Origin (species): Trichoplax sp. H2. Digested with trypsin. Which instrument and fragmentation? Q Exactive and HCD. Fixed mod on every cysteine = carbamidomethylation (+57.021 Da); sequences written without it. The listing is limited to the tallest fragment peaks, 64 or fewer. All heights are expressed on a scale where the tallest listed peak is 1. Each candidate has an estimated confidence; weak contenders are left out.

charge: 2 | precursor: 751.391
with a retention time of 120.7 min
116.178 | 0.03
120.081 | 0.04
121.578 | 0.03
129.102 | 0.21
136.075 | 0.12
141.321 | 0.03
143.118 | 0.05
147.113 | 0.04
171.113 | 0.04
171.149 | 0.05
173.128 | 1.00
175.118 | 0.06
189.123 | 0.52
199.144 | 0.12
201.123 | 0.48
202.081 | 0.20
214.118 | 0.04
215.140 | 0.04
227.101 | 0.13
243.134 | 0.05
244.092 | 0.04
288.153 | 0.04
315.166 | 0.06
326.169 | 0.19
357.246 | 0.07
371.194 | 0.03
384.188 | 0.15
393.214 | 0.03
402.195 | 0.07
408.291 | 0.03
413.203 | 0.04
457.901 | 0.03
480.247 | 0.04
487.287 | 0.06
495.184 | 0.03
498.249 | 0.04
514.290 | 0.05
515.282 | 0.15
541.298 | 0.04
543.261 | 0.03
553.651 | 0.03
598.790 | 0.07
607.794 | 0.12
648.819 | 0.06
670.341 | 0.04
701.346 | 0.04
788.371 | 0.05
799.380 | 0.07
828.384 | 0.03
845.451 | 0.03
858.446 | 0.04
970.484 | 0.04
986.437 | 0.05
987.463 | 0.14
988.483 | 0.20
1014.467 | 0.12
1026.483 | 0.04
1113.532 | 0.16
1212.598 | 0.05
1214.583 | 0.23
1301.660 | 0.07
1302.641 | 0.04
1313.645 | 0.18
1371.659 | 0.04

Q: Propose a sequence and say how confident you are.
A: TVSNIEEKSPEVVA [firm]

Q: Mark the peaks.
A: y2 = 189.123; y5 = 514.290; y8 = 858.446; y12 = 1301.660; b2 = 201.123; b3 = 288.153; b4 = 402.195; b5 = 515.282; b9 = 988.483; b11 = 1214.583; b11(2+) = 607.794; b12 = 1313.645; y2-H2O = 171.113; b4-H2O = 384.188; b5-NH3 = 498.249; b9-H2O = 970.484; b11-H2O(2+) = 598.790; b12-NH3(2+) = 648.819; a2 = 173.128; a5 = 487.287; int. VV-CO = 171.149; int. VV = 199.144; int. SN = 202.081; int. IE-CO = 215.140; int. PE = 227.101; int. IE = 243.134; int. SNI = 315.166; int. PEV = 326.169; int. SPEV = 413.203

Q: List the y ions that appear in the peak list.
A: y2, y5, y8 and y12.

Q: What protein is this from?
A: 26S proteasome non-ATPase regulatory subunit 13 (TRIADDRAFT_64377, B3SC01, Trichoplax adhaerens), residues 369 to 382.

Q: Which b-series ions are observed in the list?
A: b2, b3, b4, b5, b9, b11 and b12.